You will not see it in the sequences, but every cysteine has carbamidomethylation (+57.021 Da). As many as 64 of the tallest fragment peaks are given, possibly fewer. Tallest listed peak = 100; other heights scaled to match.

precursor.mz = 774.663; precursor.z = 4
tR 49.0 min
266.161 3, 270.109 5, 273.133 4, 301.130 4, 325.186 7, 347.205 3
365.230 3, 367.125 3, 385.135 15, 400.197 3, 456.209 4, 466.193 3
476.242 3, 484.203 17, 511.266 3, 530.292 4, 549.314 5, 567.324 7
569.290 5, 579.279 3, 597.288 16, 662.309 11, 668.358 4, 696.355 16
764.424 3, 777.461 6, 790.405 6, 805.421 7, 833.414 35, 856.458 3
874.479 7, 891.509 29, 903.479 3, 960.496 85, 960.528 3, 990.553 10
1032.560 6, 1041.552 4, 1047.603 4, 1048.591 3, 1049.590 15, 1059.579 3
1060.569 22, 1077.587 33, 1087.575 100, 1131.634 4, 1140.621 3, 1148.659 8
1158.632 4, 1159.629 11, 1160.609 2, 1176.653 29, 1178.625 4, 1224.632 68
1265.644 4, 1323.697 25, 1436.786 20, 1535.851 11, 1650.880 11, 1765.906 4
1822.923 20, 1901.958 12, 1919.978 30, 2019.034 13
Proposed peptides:
1) HKVTTPINWVPGDDVIVHPSIKGEEATR [near certain]
Chemical formula: C138H219N39O42
Cleavages seen: 20 of 27
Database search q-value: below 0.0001
Fragment annotation: 266.161 [b2], 270.109 [PGD internal], 273.133 [NW-CO internal], 301.130 [NW internal], 325.186 [PIN internal], 347.205 [y3], 365.230 [b3], 385.135 [PGDD internal], 400.197 [NWV internal], 476.242 [y4], 484.203 [PGDDV internal], 511.266 [PINW internal], 530.292 [b9-H2O(2+)], 549.314 [b5-H2O], 567.324 [b5], 597.288 [PGDDVI internal], 662.309 [y6], 777.461 [b7], 790.405 [y7], 874.479 [b8-NH3], 891.509 [b8], 903.479 [y8], 960.496 [y18(2+)], 1049.590 [a9], 1059.579 [b9-H2O], 1077.587 [b9], 1087.575 [y10], 1148.659 [a10], 1158.632 [b10-H2O], 1159.629 [b10-NH3], 1176.653 [b10], 1224.632 [y11], 1323.697 [y12], 1436.786 [y13], 1535.851 [y14], 1650.880 [y15], 1765.906 [y16], 1822.923 [y17], 1901.958 [y18-H2O], 1919.978 [y18], 2019.034 [y19]

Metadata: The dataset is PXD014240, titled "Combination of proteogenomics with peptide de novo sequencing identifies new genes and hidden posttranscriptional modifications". Sample source (organism): Sordaria macrospora. Experimental condition: strain: R19027 (wild type); genotype: wild type; genome: PRJNA391581; material: mycelium; time: 7 days; medium: BMM liquid medium; method: trypsin digestion, pH 8. Enzymatic digestion was performed using trypsin.